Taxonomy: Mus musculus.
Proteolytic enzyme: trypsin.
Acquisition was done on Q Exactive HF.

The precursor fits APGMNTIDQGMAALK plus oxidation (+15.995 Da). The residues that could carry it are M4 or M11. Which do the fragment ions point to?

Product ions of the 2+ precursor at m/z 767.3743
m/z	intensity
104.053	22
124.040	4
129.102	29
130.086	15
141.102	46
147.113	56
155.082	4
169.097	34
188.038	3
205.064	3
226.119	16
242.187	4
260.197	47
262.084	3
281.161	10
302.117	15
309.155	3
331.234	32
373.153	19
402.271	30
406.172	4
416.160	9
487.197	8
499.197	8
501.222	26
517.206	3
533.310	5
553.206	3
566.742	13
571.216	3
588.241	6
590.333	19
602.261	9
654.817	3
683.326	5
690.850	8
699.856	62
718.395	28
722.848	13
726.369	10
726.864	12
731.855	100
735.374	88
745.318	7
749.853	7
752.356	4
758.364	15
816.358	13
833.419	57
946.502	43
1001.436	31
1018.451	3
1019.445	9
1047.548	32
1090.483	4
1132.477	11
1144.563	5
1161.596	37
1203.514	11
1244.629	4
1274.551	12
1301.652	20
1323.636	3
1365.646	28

M4 accounts for y8 at 833.419, y9 at 946.502 and y11 at 1161.596, which M11 cannot do. With the modification at M4, the peptide reads APGM(ox)NTIDQGMAALK.

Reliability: 0.99
Fragment annotation: 104.053 = imm(M); 129.102 = y1-H2O; 130.086 = y1-NH3; 141.102 = a2; 147.113 = y1; 155.082 = internal PG; 169.097 = b2; 205.064 = internal GM(ox); 226.119 = b3; 242.187 = y2-H2O; 260.197 = y2; 262.084 = internal M(ox)N; 302.117 = internal PGM(ox); 309.155 = b4-CH4SO; 331.234 = y3; 373.153 = b4; 402.271 = y4; 416.160 = internal PGM(ox)N; 487.197 = b5; 517.206 = internal PGM(ox)NT; 533.310 = y5; 571.216 = b6-NH3; 588.241 = b6; 590.333 = y6; 654.817 = y12++; 683.326 = y13++; 699.856 = y14-CH4SO++; 718.395 = y7; 722.848 = y14-H2O++; 731.855 = y14++; 735.374 = prec-CH4SO++; 752.356 = b8-CH4SO; 758.364 = prec-H2O++; 816.358 = b8; 833.419 = y8; 946.502 = y9; 1001.436 = b10; 1047.548 = y10; 1132.477 = b11; 1144.563 = y11-NH3; 1161.596 = y11; 1203.514 = b12; 1244.629 = y12-CH4SO; 1274.551 = b13; 1301.652 = y13-CH4SO; 1323.636 = b14-CH4SO; 1365.646 = y13